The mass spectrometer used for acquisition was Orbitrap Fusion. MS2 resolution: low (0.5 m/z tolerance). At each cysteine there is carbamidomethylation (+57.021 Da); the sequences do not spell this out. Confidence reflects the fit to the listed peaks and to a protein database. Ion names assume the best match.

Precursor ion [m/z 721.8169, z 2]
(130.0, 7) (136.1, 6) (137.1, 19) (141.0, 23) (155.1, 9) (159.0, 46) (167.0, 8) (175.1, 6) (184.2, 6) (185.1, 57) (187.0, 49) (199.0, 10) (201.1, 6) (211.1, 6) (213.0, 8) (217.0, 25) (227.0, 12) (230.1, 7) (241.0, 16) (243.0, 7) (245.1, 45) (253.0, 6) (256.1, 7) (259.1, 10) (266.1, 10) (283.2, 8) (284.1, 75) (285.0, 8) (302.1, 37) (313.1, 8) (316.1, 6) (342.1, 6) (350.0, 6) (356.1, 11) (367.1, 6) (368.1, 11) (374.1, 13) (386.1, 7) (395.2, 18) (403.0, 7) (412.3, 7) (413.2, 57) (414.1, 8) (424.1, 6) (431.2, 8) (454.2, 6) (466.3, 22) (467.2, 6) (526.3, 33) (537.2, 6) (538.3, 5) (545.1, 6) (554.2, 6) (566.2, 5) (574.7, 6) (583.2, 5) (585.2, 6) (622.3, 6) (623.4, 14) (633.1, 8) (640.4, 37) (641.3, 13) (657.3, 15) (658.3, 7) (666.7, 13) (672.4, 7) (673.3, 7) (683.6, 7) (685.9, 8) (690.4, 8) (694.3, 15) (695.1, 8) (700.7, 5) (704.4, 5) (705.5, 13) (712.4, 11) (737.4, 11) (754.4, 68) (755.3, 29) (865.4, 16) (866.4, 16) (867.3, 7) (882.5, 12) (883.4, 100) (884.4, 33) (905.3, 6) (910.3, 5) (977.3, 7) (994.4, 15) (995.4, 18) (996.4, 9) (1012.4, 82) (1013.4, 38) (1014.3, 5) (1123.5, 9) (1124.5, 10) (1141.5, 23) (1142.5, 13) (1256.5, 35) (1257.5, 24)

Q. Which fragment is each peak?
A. {"185.1": "y(1) +R(+10)", "284.1": "y(2) +V", "413.2": "y(3) +E", "526.3": "y(4) +L", "640.4": "y(5) +N", "754.4": "y(6) +N", "883.4": "y(7) +E", "1012.4": "y(8) +E", "1141.5": "y(9) +E", "1256.5": "y(10) +D", "187.0": "b(2) +GE", "302.1": "b(3) +D", "431.2": "b(4) +E", "266.1": "y(2)-H2O", "395.2": "y(3)-H2O", "622.3": "y(5)-H2O", "865.4": "y(7)-H2O", "995.4": "y(8)-NH3", "1123.5": "y(9)-H2O", "1124.5": "y(9)-NH3", "159.0": "a(2)", "414.1": "y(3)+i", "641.3": "y(5)+i", "755.3": "y(6)+i", "884.4": "y(7)+i", "996.4": "y(8)-NH3+i", "1013.4": "y(8)+i", "1142.5": "y(9)+i", "1257.5": "y(10)+i"}

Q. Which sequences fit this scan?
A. GEDEEENNLEVR(+10) 99%

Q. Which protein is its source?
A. Dolichyl-diphosphooligosaccharide--protein glycosyltransferase subunit 1 (RPN1, P04843), residues 90 to 101.